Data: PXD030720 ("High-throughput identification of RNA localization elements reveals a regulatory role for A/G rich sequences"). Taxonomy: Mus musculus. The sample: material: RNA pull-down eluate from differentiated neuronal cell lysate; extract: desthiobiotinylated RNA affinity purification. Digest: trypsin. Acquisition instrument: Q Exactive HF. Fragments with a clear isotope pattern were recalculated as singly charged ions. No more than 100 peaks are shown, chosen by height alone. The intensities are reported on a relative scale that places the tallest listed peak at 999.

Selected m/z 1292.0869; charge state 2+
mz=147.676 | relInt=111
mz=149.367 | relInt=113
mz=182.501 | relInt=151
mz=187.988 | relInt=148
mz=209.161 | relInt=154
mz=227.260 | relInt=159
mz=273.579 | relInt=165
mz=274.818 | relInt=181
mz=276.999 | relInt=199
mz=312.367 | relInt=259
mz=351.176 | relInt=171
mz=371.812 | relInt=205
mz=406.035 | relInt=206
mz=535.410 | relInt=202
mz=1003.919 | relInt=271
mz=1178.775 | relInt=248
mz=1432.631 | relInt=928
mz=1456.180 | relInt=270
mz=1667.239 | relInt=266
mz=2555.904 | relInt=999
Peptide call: unknown